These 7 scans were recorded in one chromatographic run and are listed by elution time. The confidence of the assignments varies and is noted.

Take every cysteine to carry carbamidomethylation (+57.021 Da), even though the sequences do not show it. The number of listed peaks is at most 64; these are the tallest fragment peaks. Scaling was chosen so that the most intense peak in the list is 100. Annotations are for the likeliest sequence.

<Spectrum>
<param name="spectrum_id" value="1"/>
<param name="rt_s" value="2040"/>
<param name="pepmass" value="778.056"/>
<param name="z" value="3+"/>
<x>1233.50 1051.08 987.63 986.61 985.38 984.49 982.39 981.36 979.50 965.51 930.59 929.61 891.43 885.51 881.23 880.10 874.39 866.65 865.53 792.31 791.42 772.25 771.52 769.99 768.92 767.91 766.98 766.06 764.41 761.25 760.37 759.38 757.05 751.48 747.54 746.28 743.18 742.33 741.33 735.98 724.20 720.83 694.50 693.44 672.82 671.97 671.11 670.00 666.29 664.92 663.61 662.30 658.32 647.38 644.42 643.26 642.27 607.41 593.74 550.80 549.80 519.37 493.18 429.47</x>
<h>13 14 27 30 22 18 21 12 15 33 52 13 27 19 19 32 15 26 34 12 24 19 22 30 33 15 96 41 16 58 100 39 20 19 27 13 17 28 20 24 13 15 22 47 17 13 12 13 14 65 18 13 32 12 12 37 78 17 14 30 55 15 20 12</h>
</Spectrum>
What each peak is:
y5	642.27
y7^2+	429.47
y8	985.38
y9^2+	549.80
y10^2+	607.41
y11^2+	671.97
y12^2+	735.98
y14^2+	865.53
y16^2+	986.61
y16^3+	658.32
y17^2+	1051.08
b10	1233.50
b11-H2O^2+	664.92
y5 M+1	643.26
Proposed peptide: ETEIEMQKEDIQSKPEQIR with an M+1 precursor
Match confidence: 99%
Also possible: -
Observed mass: 2331.146 Da (M+1 peak)
Order not shown by the fragments: E1-T2, I4-E5, M6-Q7, S13-K14, P15-R19

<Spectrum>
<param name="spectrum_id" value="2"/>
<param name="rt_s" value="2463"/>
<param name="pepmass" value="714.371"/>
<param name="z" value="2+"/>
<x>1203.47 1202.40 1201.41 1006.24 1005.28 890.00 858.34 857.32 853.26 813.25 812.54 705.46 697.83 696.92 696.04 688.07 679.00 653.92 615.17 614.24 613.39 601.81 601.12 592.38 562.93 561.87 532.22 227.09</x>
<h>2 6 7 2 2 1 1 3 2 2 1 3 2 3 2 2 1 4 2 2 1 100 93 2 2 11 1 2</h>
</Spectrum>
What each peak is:
y4	532.22
y10	1201.41
y10^2+	601.12
y10-H2O^2+	592.38
precursor-H2O^2+	705.46
y10 M+1	1202.40
Proposed peptide: IIPVDETQN[+0.9840]EIR
Match confidence: 35%
Also possible: -
Observed mass: 1426.727 Da

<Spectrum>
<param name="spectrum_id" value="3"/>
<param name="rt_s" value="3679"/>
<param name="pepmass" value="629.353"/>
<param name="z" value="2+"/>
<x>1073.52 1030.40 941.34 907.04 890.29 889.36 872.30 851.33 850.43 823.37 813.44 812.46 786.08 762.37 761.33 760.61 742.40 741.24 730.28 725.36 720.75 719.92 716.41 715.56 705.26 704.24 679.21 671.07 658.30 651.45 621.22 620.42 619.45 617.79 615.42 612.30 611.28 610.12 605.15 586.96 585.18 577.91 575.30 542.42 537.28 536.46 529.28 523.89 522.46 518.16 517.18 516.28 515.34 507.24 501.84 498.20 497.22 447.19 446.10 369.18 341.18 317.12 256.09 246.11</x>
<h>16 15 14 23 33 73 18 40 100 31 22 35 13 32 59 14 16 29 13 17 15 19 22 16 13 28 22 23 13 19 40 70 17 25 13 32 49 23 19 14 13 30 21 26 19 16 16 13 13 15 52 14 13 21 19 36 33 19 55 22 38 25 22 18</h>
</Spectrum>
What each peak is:
y2	246.11
y3	317.12
y4	446.10
y5	517.18
y7	761.33
y8	889.36
y9^2+	501.84
y10	1073.52
y10^2+	537.28
b3	256.09
b4	369.18
b5	497.22
b7	741.24
b8	812.46
b9	941.34
b6-NH3	611.28
a4	341.18
precursor-H2O^2+	620.42
y4 M+1	447.19
y5 M+1	518.16
b7 M+1	742.40
y7 M+1	762.37
b8 M+1	813.44
y8 M+1	890.29
Proposed peptide: LAAIQMIAEAAR
Match confidence: 99%
Also possible: -
Observed mass: 1256.691 Da
Order not shown by the fragments: L1-A2, M6-I7, A11-R12

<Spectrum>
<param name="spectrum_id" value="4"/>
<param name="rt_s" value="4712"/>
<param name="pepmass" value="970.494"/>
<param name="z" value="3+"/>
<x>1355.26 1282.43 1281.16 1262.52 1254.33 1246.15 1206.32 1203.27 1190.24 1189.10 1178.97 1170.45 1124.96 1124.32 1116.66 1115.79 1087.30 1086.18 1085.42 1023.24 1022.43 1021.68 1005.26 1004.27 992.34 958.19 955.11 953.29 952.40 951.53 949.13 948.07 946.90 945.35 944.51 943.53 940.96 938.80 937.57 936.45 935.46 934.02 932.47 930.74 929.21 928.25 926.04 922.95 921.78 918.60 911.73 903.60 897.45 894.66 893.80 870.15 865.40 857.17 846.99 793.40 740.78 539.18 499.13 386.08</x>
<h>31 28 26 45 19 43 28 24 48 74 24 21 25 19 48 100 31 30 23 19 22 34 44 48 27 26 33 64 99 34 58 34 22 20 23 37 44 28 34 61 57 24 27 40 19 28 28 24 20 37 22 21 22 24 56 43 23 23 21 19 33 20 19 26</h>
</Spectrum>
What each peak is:
y8	935.46
y14^2+	740.78
y16^2+	846.99
y17^2+	911.73
y19^2+	1021.68
y20^2+	1087.30
y21^2+	1115.79
y22^2+	1189.10
y22^3+	793.40
y24^2+	1281.16
b18^2+	930.74
b17-H2O^2+	857.17
Proposed peptide: FAEALM[+15.9949]GMGYELVSGGTENHLVLVNLK with an M+1 precursor
Match confidence: 80%
Also possible: FAEALMGM[+15.9949]GYELVSGGTENHLVLVNLK with an M+1 precursor 10%
Too few site-determining ions to place the modification firmly.
Observed mass: 2908.460 Da (M+1 peak)

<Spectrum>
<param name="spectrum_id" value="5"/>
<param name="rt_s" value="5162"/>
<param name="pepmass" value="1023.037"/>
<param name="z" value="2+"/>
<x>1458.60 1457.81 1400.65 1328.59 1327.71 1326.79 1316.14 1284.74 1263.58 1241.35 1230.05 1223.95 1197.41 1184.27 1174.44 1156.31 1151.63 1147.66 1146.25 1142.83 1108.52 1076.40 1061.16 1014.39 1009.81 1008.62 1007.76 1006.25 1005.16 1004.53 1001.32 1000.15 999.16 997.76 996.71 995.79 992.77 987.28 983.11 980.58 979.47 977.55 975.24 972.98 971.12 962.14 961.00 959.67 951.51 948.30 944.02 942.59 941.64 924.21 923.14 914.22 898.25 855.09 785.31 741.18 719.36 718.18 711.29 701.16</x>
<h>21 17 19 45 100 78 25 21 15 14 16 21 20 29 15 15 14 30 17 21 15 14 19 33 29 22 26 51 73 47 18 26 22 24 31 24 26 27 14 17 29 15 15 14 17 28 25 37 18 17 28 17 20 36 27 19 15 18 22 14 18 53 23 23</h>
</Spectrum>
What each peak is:
y7	785.31
y13	1326.79
y14	1457.81
b6	718.18
b9	987.28
b6-NH3	701.16
precursor-NH3^2+	1014.39
b6 M+1	719.36
Proposed peptide: DDIDQMPATNASVLISILK with an M+1 precursor
Match confidence: 40%
Also possible: -
Observed mass: 2044.059 Da (M+1 peak)

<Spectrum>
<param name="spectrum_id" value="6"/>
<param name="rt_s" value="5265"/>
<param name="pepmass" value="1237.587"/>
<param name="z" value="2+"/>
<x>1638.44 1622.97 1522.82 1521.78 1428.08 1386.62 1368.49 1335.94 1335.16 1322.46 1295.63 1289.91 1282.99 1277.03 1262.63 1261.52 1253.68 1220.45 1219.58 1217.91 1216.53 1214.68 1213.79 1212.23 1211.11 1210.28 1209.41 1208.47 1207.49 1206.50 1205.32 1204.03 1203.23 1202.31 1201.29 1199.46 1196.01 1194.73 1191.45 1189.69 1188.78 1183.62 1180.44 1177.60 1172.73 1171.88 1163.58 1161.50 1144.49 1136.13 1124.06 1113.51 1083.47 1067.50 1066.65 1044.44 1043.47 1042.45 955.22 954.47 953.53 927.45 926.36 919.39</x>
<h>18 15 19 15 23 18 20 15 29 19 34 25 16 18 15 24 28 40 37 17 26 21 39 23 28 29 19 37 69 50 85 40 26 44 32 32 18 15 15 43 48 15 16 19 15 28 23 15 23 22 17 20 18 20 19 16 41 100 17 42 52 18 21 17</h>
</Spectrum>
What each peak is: nothing assigned
Proposed peptide: no confident match
Observed mass: 2473.159 Da

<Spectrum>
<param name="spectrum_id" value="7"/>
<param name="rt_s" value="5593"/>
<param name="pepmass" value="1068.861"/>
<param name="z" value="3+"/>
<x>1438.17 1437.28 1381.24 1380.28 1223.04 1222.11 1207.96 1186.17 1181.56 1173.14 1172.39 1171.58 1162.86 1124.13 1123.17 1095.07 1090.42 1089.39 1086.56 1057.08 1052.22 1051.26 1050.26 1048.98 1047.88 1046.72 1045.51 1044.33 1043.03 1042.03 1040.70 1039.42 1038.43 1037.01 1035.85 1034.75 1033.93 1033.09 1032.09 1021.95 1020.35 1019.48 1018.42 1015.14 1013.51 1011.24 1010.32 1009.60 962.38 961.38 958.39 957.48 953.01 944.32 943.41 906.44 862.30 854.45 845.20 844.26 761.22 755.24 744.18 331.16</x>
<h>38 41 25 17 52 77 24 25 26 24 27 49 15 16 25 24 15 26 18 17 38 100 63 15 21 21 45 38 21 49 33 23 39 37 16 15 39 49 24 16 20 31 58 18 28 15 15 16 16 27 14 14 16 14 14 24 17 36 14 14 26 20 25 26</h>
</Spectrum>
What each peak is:
y3	331.16
y9	1089.39
y18^2+	953.01
y19^2+	1009.60
y21^2+	1123.17
y22^2+	1171.58
y23^2+	1222.11
b7	761.22
b8	862.30
b27^2+	1437.28
y9 M+1	1090.42
Proposed peptide: GLEFNSITPNLLASGADDGEICIWDLASPK with an M+1 precursor
Match confidence: 90%
Also possible: -
Observed mass: 3203.561 Da (M+1 peak)
Order not shown by the fragments: G1-I7, N10-L11, A13-I21, C22-A27, S28-K30

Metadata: Proteolysis: trypsin. Precursors were fragmented using CID. Fragment m/z values are accurate only to about 0.5.